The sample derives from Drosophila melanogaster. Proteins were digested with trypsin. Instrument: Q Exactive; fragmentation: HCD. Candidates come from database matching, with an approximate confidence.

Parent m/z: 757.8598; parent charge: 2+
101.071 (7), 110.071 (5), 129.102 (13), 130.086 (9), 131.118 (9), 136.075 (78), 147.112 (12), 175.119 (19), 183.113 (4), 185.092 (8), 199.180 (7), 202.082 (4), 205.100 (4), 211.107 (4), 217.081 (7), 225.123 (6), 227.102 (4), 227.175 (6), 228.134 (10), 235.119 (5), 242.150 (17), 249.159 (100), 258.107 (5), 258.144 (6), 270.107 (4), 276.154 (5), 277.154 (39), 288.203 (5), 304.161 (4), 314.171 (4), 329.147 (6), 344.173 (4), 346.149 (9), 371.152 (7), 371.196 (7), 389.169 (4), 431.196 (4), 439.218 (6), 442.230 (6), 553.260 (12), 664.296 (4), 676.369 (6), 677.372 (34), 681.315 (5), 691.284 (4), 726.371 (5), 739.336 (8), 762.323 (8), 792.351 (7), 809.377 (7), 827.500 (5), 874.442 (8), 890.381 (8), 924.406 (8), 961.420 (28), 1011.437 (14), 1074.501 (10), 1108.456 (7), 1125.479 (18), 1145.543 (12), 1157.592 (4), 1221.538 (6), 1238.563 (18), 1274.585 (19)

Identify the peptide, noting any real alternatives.
YILNSDQQNYEK (99%)

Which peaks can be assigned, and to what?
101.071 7 immonium Q
110.071 5 n/a
129.102 13 y1-H2O+
130.086 9 y1-NH3+
131.118 9 n/a
136.075 78 immonium Y
147.112 12 y1+
175.119 19 n/a
183.113 4 n/a
185.092 8 n/a
199.180 7 IL-CO internal
202.082 4 NS internal
205.100 4 n/a
211.107 4 n/a
217.081 7 n/a
225.123 6 n/a
227.102 4 n/a
227.175 6 IL internal
228.134 10 LN internal
235.119 5 n/a
242.150 17 n/a
249.159 100 a2+
258.107 5 n/a
258.144 6 y2-H2O+
270.107 4 n/a
276.154 5 y2+
277.154 39 b2+
288.203 5 n/a
304.161 4 n/a
314.171 4 n/a
329.147 6 n/a
344.173 4 n/a
346.149 9 n/a
371.152 7 n/a
371.196 7 n/a
389.169 4 n/a
431.196 4 n/a
439.218 6 y3+
442.230 6 n/a
553.260 12 y4+
664.296 4 y5-NH3+
676.369 6 n/a
677.372 34 n/a
681.315 5 y5+
691.284 4 n/a
726.371 5 n/a
739.336 8 n/a
762.323 8 n/a
792.351 7 y6-NH3+
809.377 7 y6+
827.500 5 n/a
874.442 8 n/a
890.381 8 n/a
924.406 8 y7+
961.420 28 n/a
1011.437 14 y8+
1074.501 10 n/a
1108.456 7 y9-NH3+
1125.479 18 y9+
1145.543 12 n/a
1157.592 4 n/a
1221.538 6 n/a
1238.563 18 y10+
1274.585 19 n/a

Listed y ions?
y1, y2, y3, y4, y5, y6, y7, y8, y9 and y10.